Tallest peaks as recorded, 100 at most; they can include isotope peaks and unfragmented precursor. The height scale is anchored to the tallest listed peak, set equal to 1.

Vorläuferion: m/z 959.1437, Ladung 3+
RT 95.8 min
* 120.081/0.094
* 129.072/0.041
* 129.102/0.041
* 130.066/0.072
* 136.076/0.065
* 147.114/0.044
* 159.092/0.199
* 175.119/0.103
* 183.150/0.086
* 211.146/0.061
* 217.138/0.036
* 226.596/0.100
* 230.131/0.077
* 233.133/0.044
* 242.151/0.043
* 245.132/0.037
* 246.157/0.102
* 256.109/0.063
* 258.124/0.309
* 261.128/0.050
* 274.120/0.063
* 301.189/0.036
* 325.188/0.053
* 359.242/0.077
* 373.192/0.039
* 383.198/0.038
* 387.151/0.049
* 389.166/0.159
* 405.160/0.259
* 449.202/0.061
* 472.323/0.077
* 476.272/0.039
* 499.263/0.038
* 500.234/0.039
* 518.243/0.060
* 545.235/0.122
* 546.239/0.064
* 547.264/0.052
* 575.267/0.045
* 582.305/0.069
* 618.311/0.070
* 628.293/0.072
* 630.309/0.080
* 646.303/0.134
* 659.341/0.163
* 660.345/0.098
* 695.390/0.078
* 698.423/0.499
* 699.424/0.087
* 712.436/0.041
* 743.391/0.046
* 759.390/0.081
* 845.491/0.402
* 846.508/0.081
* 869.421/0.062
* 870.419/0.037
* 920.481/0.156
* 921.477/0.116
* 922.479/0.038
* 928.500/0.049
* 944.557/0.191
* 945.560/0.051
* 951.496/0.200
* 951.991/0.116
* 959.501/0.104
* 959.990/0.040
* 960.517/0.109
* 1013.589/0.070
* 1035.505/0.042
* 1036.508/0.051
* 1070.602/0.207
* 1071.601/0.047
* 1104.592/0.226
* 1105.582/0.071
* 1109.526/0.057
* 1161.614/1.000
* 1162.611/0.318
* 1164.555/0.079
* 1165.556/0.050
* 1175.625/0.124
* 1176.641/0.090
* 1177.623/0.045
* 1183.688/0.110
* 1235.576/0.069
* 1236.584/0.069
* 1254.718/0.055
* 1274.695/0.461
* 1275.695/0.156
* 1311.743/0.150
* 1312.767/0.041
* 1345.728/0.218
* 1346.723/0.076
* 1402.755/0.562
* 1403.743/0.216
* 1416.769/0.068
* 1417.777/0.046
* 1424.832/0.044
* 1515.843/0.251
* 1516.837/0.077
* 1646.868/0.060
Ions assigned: y1 147.114, y4 476.272, y8 920.481, y9 1035.505, y9++ 518.243, y10 1164.555, y11 1235.576, b4 383.198, b6 659.341, y1-H2O 129.102, y4-NH3++ 230.131, imm(F) 120.081, imm(Y) 136.076, b6 isotope 660.345, y8 isotope 921.477, y8 2nd isotope 922.479, y9 isotope 1036.508, y10 isotope 1165.556, y11 isotope 1236.584
Assignment: GLDPLYPGGAFDPLNLAEDPEAFSELK
Probability correct: 70%
Precursor neutral mass: 2874.409 Da

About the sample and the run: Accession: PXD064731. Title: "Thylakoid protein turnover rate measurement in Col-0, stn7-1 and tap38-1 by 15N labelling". Origin (species): Arabidopsis thaliana. Proteolysis: trypsin. Spectra from Orbitrap Exploris 240, fragmentation method HCD.